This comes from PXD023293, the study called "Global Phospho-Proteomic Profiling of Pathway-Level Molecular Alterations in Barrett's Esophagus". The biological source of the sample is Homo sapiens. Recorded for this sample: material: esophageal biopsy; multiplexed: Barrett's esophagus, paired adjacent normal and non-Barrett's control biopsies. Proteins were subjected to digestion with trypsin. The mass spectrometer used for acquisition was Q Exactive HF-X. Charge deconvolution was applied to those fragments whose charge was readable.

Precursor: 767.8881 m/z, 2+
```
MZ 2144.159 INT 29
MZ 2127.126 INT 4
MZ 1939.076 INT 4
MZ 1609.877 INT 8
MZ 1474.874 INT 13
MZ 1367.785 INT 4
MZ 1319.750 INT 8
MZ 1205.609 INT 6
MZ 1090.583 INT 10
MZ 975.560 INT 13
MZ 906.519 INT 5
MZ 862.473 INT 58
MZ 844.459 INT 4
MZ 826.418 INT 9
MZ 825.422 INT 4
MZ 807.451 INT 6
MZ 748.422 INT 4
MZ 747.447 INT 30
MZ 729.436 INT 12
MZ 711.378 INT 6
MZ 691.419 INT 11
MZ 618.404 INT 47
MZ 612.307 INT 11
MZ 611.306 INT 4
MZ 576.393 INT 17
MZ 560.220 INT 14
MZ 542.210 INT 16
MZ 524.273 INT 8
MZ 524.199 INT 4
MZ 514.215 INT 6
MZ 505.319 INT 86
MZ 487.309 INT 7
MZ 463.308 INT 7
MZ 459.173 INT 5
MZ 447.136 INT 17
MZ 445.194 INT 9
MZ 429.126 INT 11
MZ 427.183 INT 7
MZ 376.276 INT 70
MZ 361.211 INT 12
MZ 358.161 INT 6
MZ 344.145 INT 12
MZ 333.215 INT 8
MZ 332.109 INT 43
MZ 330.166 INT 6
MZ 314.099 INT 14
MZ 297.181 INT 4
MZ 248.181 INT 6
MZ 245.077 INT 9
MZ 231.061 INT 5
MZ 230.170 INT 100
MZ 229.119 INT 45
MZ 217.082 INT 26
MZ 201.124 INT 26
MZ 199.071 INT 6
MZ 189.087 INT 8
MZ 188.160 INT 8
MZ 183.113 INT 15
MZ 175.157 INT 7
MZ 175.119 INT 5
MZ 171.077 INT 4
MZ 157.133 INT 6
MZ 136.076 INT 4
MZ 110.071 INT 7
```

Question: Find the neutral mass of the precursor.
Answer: 1533.762 Da [(m/z − 1.00728) × 2].

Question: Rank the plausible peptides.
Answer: LDTDDLDEIEK(+229.16) (near certain)

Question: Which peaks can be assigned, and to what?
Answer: 376.276 is y1, 505.319 is y2, 618.404 is y3, 747.447 is y4, 862.473 is y5, 975.560 is y6, 1090.583 is y7, 1205.609 is y8, 229.119 is b2, 330.166 is b3, 445.194 is b4, 560.220 is b5, 487.309 is y2-H2O, 729.436 is y4-H2O, 844.459 is y5-H2O, 427.183 is b4-H2O, 542.210 is b5-H2O, 201.124 is a2, 189.087 is int DT-CO, 199.071 is int DT-H2O, 217.082 is int DT, 231.061 is int DD, 245.077 is int DE, 314.099 is int DTD-H2O, 332.109 is int DTD, 344.145 is int DDL, 358.161 is int LDE, 447.136 is int DTDD, 459.173 is int DDLD, 230.170 is cleaved tag

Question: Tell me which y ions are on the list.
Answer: y1, y2, y3, y4, y5, y6, y7 and y8.

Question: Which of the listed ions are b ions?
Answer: b2, b3, b4 and b5.

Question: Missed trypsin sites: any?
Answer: Missed cleavages: none.

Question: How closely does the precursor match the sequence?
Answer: From the calculated m/z, 767.8879, an error of +0.2 ppm follows.